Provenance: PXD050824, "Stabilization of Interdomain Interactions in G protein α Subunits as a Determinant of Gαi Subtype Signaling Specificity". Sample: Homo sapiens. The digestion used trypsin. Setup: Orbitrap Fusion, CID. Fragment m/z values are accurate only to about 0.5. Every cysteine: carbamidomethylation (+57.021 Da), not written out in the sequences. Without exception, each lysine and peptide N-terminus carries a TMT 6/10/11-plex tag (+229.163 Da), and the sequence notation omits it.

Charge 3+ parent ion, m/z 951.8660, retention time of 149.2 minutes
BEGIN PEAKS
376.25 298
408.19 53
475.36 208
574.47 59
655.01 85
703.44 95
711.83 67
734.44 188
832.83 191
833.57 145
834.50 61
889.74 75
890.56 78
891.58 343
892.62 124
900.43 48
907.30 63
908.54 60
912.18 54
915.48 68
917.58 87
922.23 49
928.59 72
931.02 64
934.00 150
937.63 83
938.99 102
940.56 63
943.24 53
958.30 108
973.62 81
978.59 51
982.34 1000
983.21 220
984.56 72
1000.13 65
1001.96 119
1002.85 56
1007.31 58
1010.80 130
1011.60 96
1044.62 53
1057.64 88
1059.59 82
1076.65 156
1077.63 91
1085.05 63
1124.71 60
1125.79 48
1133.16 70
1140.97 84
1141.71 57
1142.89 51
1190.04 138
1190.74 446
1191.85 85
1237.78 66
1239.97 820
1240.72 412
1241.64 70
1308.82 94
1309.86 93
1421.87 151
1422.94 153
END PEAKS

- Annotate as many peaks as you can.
    376.25 y1
  475.36 y2
  574.47 y3
  655.01 b9 2+
  703.44 y4
  832.83 b12 2+
  889.74 b13 2+
  891.58 y6
  892.62 y6 13C
  922.23 y15 2+
  937.63 b14-H2O 2+
  982.34 b15 2+
  1010.80 b16 2+
  1076.65 y8
  1077.63 y8 13C
  1124.71 b7
  1125.79 b7 13C
  1140.97 b18 2+
  1190.04 b19 2+
  1237.78 b8
  1239.97 b20 2+
  1308.82 b9
  1309.86 b9 13C
  1421.87 b10
  1422.94 b10 13C

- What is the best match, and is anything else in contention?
  1. LFTQEYILALNELNAGMEVVK	99%

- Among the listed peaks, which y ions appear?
  y1, y2, y3, y4, y6, y8 and y15.

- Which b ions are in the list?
  b7, b8, b9, b10, b12, b13, b15, b16, b18, b19 and b20.

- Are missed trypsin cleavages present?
  It has none.